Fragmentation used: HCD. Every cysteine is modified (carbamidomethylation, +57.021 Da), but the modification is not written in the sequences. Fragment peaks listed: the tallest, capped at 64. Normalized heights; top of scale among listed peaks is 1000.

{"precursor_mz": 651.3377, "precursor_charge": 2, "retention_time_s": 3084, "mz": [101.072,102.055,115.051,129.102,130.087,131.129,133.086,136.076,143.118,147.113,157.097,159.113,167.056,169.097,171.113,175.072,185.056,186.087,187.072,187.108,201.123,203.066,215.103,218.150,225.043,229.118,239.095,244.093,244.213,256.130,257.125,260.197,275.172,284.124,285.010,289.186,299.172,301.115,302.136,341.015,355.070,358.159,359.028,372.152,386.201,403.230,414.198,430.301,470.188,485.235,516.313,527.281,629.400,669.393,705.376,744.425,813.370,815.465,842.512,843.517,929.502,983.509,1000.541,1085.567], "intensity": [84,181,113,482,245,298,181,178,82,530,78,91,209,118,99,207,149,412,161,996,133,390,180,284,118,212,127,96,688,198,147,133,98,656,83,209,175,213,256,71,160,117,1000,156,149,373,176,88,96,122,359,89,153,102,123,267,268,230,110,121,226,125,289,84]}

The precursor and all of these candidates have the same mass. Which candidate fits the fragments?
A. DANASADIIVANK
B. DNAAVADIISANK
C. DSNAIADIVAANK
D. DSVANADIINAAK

D, sequence DSVANADIINAAK.

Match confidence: secure, 99%
Matched peaks: y1-H2O = 129.102 | y1-NH3 = 130.087 | y1 = 147.113 | a2 = 175.072 | b2-H2O = 185.056 | y2-NH3 = 201.123 | b2 = 203.066 | y2 = 218.150 | internal ANA = 257.125 | b3-H2O = 284.124 | y3 = 289.186 | internal INA = 299.172 | internal NAD = 301.115 | b3 = 302.136 | internal ANAD = 372.152 | y4-NH3 = 386.201 | y4 = 403.230 | internal NADI = 414.198 | b5-NH3 = 470.188 | y5 = 516.313 | y6 = 629.400 | y7 = 744.425 | y8 = 815.465 | y9 = 929.502 | y10-NH3 = 983.509 | y10 = 1000.541